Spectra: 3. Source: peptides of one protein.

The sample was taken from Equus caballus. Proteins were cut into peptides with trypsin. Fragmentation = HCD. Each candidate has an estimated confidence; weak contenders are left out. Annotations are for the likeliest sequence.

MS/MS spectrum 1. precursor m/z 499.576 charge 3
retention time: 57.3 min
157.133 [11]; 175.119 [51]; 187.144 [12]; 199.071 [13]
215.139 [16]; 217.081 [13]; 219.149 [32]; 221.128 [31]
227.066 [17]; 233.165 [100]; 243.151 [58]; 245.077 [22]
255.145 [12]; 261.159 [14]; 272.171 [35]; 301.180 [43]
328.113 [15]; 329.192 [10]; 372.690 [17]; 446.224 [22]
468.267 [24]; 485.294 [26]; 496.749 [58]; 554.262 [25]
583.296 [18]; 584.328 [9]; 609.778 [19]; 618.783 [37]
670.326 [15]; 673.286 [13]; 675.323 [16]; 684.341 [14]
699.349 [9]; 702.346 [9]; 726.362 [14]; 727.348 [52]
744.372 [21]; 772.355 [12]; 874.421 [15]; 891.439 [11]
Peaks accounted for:
- y1 +R, 175.119
- y2 +P, 272.171
- y4 +GR, 485.294
- y4++, 243.151
- y7 +GSD, 744.372
- y7++, 372.690
- y8 +F, 891.439
- y8++, 446.224
- y9++ +T, 496.749
- y10++ +D, 554.262
- y11++ +E, 618.783
- y12++ +L, 675.323
- b2 +FL, 261.159
- y2-NH3, 255.145
- y4-NH3, 468.267
- y5-NH3, 583.296
- y6-NH3, 670.326
- y7-H2O, 726.362
- y7-NH3, 727.348
- y8-NH3, 874.421
- y11-H2O++, 609.778
- a2, 233.165
- int DT-H2O, 199.071
- int DT, 217.081
- int ED-H2O, 227.066
- int ED, 245.077
First choice: FLEDTFGSDGRPR, 99%

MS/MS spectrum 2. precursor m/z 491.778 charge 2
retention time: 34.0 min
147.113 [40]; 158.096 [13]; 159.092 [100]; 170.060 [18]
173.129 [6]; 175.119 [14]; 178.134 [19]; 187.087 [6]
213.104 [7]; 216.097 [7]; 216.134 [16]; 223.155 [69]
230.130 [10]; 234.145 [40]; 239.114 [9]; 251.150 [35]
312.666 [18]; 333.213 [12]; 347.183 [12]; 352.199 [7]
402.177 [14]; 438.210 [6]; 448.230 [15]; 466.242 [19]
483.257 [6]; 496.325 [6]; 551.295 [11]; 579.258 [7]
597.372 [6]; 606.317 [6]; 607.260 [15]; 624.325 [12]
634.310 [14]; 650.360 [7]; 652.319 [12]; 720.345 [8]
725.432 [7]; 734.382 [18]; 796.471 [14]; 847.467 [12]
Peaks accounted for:
- y1 +K, 147.113
- y4 +HLV, 496.325
- y5 +T, 597.372
- y6 +Q, 725.432
- y7 +A, 796.471
- b5-NH3, 607.260
- b6-NH3, 720.345
- a2, 230.130
- int THL, 352.199
- int AQTH, 438.210
- immonium W, 159.092
First choice: WAQTHLVK, 99%
Likely interfering peptide: HINTWVSK, 2+, precursor 492.77. Ions: y2 234.145, b2 251.150, y3 333.213, b4 466.242, b5 652.319, y6 734.382, y7 847.467

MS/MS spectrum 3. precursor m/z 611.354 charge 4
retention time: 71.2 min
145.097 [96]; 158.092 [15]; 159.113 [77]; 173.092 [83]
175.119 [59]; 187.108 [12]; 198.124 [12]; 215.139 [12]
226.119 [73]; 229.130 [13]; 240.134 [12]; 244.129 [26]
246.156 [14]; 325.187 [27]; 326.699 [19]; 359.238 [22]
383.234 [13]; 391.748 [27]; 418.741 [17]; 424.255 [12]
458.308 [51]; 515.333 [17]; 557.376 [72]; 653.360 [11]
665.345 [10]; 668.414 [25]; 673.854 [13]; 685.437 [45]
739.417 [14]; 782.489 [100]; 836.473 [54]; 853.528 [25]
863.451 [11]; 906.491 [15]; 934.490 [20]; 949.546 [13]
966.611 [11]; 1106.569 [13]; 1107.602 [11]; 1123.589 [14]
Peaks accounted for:
- y1 +R, 175.119
- y2 +A, 246.156
- y3 +L, 359.238
- y4 +V, 458.308
- y5 +V, 557.376
- y6 +Q, 685.437
- y7 +P, 782.489
- y7++, 391.748
- y8 +A, 853.528
- y9 +L, 966.611
- b2 +TA, 173.092
- b3 +A, 244.129
- b7, 665.345
- b9 +LQ, 906.491
- b11 +AE, 1106.569
- y1-NH3, 158.092
- y2-NH3, 229.130
- y6-NH3, 668.414
- y7-NH3++, 383.234
- b3-H2O, 226.119
- a2, 145.097
- int PQV, 325.187
- int PQVV, 424.255
First choice: TAAAGHRLQAEKELLAPQVVLAR, 99%

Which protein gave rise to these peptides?
Alpha-mannosidase (MAN2B1, A0A3Q2L4I6).

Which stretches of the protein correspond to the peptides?
FLEDTFGSDGRPR (179-191), WAQTHLVK (673-680), TAAAGHRLQAEKELLAPQVVLAR (849-871).

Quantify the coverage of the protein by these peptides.
4% of the protein: 44 of 1012 residues.